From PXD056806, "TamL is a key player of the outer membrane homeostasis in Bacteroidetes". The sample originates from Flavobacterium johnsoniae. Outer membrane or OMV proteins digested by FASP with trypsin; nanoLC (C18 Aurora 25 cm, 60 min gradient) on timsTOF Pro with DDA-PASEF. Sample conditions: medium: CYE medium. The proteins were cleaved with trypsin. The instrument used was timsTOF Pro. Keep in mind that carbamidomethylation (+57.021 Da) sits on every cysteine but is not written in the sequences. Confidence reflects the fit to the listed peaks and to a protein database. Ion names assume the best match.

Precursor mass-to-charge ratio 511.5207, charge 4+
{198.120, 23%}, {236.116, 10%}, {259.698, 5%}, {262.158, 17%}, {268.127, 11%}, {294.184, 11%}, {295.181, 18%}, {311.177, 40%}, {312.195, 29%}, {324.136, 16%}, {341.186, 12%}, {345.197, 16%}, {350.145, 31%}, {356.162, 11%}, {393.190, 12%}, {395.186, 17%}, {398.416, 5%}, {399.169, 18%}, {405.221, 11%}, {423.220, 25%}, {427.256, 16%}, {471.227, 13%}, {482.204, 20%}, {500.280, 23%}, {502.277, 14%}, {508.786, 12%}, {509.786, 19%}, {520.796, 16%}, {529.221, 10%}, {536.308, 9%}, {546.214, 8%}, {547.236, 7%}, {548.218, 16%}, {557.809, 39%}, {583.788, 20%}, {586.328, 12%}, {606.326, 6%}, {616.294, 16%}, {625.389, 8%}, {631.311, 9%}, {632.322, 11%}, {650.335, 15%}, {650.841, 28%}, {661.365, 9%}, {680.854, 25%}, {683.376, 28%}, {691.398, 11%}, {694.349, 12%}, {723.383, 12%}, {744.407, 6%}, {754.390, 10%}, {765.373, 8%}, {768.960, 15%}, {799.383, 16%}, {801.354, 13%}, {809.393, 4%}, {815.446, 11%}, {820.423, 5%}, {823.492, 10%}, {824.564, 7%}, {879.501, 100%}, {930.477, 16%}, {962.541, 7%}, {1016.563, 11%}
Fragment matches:
294.18 → y2 +FK
423.22 → y3 +E
536.31 → y4 +L
683.38 → y5 +F
879.50 → y7 +PV
1016.56 → y8 +H
508.79 → y8^2+
650.34 → y11^2+ +ADP
500.28 → b4
631.31 → b5 +M
744.41 → b6 +I
815.45 → b7 +A
930.48 → b8 +D
680.85 → b12^2+
754.39 → b13^2+ +F
405.22 → y3-H2O
350.15 → DPH internal
586.33 → PVFLE internal
691.40 → PHPVFL internal
Best hit: LKEEMIADPHPVFLEFK, probability 0.99
Modifications: none
Calculated monoisotopic mass: 2042.0547 Da
Mass error: -0.5 ppm
Matched intensity: 37%
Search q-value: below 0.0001
Taxon: Flavobacterium johnsoniae
Neutral mass: 2042.054 Da